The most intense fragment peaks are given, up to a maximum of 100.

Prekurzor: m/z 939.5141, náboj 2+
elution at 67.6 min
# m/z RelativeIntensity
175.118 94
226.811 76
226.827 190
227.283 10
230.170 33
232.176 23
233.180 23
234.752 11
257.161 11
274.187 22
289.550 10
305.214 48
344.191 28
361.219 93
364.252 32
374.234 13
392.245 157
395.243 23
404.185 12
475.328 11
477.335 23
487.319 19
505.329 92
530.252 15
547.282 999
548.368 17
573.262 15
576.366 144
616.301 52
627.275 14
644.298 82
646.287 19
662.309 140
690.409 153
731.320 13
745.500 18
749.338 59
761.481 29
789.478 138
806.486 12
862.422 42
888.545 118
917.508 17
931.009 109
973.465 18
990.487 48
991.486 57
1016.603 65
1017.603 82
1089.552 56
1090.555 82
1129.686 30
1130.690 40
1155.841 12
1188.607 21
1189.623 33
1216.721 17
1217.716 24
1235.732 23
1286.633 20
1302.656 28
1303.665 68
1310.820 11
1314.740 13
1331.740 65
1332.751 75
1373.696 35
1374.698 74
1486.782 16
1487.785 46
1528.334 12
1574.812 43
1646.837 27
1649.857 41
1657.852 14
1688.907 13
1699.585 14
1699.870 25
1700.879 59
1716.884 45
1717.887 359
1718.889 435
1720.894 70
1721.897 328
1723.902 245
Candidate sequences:
1. [TMTpro]-SLANVVQLSN[Deamidated]GESVR: firm, 99%
Explained intensity: 53% | Protein: DNA gyrase subunit A (gyrA, Q6MRR7) | Protein positions: 585-599 | Neutral mass: 1877.014 Da
Matched peaks: 175.118: y1 | 257.161: y2-NH3 | 274.187: y2 | 305.214: cleaved tag | 344.191: y3-NH3 | 361.219: y3 | 364.252: a1 | 392.245: b1 | 477.335: a2 | 487.319: b2-H2O | 505.329: b2 | 530.252: y5-NH3 | 547.282: y5 | 548.368: a3 | 576.366: b3 | 644.298: y6-H2O | 662.309: y6 | 690.409: b4 | 749.338: y7 | 761.481: a5 | 789.478: b5 | 862.422: y8 | 888.545: b6 | 973.465: y9-NH3 | 990.487: y9 | 991.486: y9 isotope | 1016.603: b7 | 1017.603: b7 isotope | 1089.552: y10 | 1129.686: b8 | 1130.690: b8 isotope | 1188.607: y11 | 1216.721: b9 | 1217.716: b9 isotope | 1302.656: y12 | 1331.740: b10 | 1332.751: b10 isotope | 1373.696: y13 | 1486.782: y14

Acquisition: Proteins were proteolysed with trypsin. The peptides were measured on Orbitrap Fusion Lumos.